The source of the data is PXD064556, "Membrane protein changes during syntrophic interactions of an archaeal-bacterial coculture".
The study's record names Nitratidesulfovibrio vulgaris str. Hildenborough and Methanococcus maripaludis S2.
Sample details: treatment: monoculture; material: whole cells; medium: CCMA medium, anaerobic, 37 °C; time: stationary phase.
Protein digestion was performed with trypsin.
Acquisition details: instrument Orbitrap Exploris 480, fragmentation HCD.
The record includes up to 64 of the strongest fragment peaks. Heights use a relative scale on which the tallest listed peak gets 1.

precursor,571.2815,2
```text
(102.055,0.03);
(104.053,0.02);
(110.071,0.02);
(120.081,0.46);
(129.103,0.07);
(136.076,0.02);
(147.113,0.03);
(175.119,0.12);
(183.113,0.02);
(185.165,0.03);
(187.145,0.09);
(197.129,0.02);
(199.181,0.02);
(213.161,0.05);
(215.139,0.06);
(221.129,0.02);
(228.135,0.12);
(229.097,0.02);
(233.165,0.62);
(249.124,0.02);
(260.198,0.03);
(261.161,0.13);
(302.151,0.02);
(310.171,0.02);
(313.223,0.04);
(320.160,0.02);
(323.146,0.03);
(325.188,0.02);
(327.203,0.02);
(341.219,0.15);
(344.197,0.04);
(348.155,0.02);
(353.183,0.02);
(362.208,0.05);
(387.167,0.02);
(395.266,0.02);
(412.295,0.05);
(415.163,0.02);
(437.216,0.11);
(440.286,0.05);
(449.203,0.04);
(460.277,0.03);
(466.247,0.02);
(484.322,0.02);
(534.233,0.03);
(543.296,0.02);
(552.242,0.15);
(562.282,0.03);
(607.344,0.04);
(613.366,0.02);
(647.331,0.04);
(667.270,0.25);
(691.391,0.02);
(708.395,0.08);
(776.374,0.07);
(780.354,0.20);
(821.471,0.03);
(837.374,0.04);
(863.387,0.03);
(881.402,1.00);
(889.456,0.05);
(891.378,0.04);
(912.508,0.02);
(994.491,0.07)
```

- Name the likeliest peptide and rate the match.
  FITLDDFDR (very strong)

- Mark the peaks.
  120.081 -> Imm-F, 175.119 -> y1, 187.145 -> int. IT-CO, 197.129 -> int. IT-H2O, 215.139 -> int. IT, 233.165 -> a2, 261.161 -> b2, 344.197 -> b3-H2O, 362.208 -> b3, 437.216 -> y3, 534.233 -> y4-H2O, 552.242 -> y4, 562.282 -> parent-H2O²⁺, 667.270 -> y5, 780.354 -> y6, 863.387 -> y7-H2O, 881.402 -> y7, 994.491 -> y8

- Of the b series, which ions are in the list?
  b2 and b3.

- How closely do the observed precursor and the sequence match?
  The calculated m/z comes out at 571.2798, for an error of +2.9 ppm.